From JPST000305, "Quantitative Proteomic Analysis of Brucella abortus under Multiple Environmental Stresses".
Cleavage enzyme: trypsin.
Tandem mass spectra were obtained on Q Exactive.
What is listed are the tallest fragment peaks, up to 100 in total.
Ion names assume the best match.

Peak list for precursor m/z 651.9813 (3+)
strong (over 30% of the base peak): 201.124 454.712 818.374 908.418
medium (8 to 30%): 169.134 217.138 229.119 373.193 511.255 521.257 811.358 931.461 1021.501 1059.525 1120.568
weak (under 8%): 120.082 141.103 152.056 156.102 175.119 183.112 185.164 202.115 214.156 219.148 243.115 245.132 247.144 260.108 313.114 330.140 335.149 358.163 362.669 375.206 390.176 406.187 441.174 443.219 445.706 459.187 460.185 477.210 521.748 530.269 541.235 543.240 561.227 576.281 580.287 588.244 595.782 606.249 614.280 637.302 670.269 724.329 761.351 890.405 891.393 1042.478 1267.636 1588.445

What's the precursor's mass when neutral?
1952.922 Da, calculated as (m/z − 1.00728) × 3.

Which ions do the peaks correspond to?
175.119 [y1 +R], 443.219 [y3 +HM], 637.302 [y5 +GH], 724.329 [y6 +S], 362.669 [y6(2+)], 811.358 [y7 +S], 406.187 [y7(2+)], 908.418 [y8 +P], 454.712 [y8(2+)], 1021.501 [y9 +I], 511.255 [y9(2+)], 1120.568 [y10 +V], 1267.636 [y11 +F], 229.119 [b2 +DL], 358.163 [b3 +E], 890.405 [b16(2+)], 891.393 [y8-17], 445.706 [y8-18(2+)], 670.269 [b6-17], 201.124 [a2], 219.148 [internal FV-28], 247.144 [internal FV], 330.140 [internal SNQ], 375.206 [internal QFV], 390.176 [internal NQF], 459.187 [internal ESNQ], 477.210 [internal SNQF], 120.082 [imm(F)]

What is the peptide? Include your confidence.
{"DLESNQFVIPSSGHHMR": "99%"}
Probably co-isolated: IMQLGFAHAC[+57.0215]R/2 at m/z 652.33, with 245.132 [b2], 335.149 [y2], 373.193 [b3], 614.280 [y5], 761.351 [y6], 818.374 [y7], 931.461 [y8]